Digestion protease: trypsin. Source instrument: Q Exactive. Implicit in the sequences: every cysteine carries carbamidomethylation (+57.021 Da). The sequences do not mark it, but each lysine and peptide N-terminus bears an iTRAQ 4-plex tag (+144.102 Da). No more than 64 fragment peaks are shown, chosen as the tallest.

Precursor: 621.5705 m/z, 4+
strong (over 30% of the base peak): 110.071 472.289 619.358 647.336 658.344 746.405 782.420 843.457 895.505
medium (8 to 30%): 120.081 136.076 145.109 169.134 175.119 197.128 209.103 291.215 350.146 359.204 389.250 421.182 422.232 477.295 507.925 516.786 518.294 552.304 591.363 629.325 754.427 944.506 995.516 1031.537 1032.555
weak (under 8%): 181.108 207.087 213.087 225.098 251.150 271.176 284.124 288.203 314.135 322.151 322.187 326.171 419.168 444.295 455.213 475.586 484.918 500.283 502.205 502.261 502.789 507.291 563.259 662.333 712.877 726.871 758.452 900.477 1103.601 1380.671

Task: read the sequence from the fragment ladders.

Precursor m/z = 621.5705, charge = 4+, neutral mass = 2482.253 Da.

y ions in order from the C-terminus, measured from water plus a proton (19.018):
y1 175.119: +156.101 = R
y2 288.203: +113.084 = L/I
y3 389.250: +101.047 = T
y4 518.294: +129.044 = E
y5 647.336: +129.042 = E
y6 746.405: +99.069 = V
y7 843.457: +97.052 = P
y8 944.506: +101.049 = T
y9 1031.537: +87.031 = S
y? 1380.671: +349.134 = a gap that fits W + Y (order open)
Between the last y ion and the whole peptide (MH+): 1102.59 = a gap that this step does not resolve

b series, N-terminal end first, starting from the mass of a proton (1.007):
b2 359.204: +358.197 = a gap that fits D + V, after taking off the terminal +144.10 (order open)
b3 472.289: +113.085 = L/I
b4 619.358: +147.069 = F
b5 782.420: +163.062 = Y
b6 895.505: +113.085 = L/I
b7 1032.555: +137.050 = H
b8 1103.601: +71.046 = A

Sequence with mass gaps: [358.197 Da]LFYLHA[349.134 Da]STPVEETLR. L = Leu or Ile.

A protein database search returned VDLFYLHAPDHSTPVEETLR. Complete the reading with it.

(itraq4)-VD weighs 358.197, for the gap of 358.197.
PDH weighs 349.139, for the gap of 349.134.
Peptide mass: 2482.261 Da (calculated).

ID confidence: confident
Peak assignments: y1 175.119 | y2 288.203 | y3 389.250 | y4 518.294 | y5 647.336 | y6 746.405 | y7 843.457 | y7++ 422.232 | y8 944.506 | y9 1031.537 | y12 1380.671 | b2 359.204 | b3 472.289 | b4 619.358 | b5 782.420 | b6 895.505 | b7 1032.555 | b7++ 516.786 | b8 1103.601 | b8++ 552.304 | b10++ 658.344 | b11++ 726.871 | b11+++ 484.918 | y2-NH3 271.176 | y4-H2O 500.283 | y5-H2O 629.325 | a3 444.295 | a4 591.363 | a5 754.427 | internal PV-CO 169.134 | internal HA-CO 181.108 | internal PV 197.128 | internal HS-H2O 207.087 | internal HA 209.103 | internal PD 213.087 | internal HS 225.098 | internal LH 251.150 | internal APD 284.124 | internal LHA 322.187 | internal PVE 326.171 | internal PDH 350.146 | internal HAPD 421.182 | internal PVEE 455.213 | imm(H) 110.071 | imm(F) 120.081 | imm(Y) 136.076 | tag ion 145.109